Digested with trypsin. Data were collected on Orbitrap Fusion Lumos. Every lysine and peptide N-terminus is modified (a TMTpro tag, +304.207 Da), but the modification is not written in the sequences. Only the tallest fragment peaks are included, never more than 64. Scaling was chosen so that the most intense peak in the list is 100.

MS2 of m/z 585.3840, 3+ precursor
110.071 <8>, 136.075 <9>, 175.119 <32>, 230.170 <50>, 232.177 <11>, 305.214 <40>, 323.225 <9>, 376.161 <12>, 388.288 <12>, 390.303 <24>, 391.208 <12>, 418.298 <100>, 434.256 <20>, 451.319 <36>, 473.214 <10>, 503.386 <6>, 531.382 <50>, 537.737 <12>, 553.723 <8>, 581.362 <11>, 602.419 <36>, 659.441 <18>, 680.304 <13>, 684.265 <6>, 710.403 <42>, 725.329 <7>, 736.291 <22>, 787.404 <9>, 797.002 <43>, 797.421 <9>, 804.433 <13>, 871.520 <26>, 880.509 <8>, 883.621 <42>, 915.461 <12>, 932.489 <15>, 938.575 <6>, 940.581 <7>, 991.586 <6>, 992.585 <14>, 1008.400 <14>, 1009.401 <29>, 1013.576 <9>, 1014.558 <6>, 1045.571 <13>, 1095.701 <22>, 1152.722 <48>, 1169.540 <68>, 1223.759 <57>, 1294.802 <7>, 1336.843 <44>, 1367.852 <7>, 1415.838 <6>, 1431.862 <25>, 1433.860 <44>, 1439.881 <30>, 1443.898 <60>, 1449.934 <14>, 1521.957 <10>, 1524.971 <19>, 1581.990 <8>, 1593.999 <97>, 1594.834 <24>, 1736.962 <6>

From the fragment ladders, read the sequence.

The neutral mass is 1753.130 Da for the 3+ precursor at m/z 585.3840.

The y ions, taken from the C-terminus, build up from water plus a proton (19.018):
y1 451.319: +432.301 = K(+304.21)
y2 883.621: +432.302 = K(+304.21)
y4 1095.701: +212.080 = a gap (could be D + P, in either order)
y5 1152.722: +57.021 = G
y6 1223.759: +71.037 = A
y7 1336.843: +113.084 = L/I
From the end of the y ladder to the whole peptide (MH+): 417.29 = L/I with the terminal +304.21

We read the b series from the N-terminus, starting from a proton (1.007):
b1 418.298: +417.291 = L/I with the terminal +304.21
b2 531.382: +113.084 = L/I
b3 602.419: +71.037 = A
b4 659.441: +57.022 = G
b6 871.520: +212.079 = a gap (could be D + P, in either order)
Mass difference, last b ion to MH+ minus H2O: 864.61 = a gap consistent with K(+304.21) + K(+304.21)

From these steps alone: LLAG<212.079>KK. I and L are not distinguished.

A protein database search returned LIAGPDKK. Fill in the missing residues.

The gap of 212.079 is PD, calculated 212.080.
The whole peptide comes to 1753.128 Da, against 1753.130 measured.

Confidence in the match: firm, 99%
Marked peaks: 305.214 tag ion | 390.303 a(1) | 418.298 b(1) | 451.319 y(1) | 503.386 a(2) | 531.382 b(2) | 602.419 b(3) | 659.441 b(4) | 871.520 b(6) | 883.621 y(2) | 1095.701 y(4) | 1152.722 y(5) | 1223.759 y(6) | 1336.843 y(7)